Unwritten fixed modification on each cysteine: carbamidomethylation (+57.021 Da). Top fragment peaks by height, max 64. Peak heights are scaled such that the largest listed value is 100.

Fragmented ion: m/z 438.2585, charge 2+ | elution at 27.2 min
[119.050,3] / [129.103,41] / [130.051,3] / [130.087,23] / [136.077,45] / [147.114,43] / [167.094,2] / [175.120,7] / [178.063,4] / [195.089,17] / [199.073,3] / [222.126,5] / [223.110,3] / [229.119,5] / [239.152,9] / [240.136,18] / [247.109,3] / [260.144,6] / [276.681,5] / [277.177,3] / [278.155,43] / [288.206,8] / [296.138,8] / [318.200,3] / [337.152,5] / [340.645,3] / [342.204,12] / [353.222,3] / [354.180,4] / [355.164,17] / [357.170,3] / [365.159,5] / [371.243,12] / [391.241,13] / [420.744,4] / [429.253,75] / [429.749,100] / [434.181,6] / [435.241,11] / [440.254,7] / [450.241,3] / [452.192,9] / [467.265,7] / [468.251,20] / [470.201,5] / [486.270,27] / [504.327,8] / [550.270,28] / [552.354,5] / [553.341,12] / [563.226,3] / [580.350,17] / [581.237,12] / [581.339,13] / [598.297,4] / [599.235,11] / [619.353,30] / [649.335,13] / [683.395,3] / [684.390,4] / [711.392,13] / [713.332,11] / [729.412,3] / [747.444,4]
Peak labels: {"y1": 147.11, "y2": 278.16, "y3": 391.24, "y4": 504.33, "y5": 619.35, "y6": 747.44, "y1-H2O": 129.10, "y1-NH3": 130.09, "y2-H2O": 260.14, "b2-H2O": 239.15, "b2-NH3": 240.14, "b3-H2O": 354.18, "b3-NH3": 355.16, "b4-H2O": 467.27, "b4-NH3": 468.25, "b5-H2O": 580.35, "b5-NH3": 581.34, "b6-H2O": 711.39, "p-H2O++": 429.25, "p-NH3++": 429.75, "internal-DL": 229.12, "internal-DLI": 342.20}
Candidate: QKDLIMK (secure, 99%)
Calculated monoisotopic mass: 874.4946 Da
Error: +8.9 ppm
Explained intensity: 61%
Cleavages seen: 6 of 6
Protein: Transcription initiation factor TFIID subunit 7-like (TAF7L, Q5H9L4)
Residues: 415-421
Order not fixed by the main ion series: none

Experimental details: Taxon: Homo sapiens. The peptides result from digestion with trypsin. Fragmentation was done with HCD.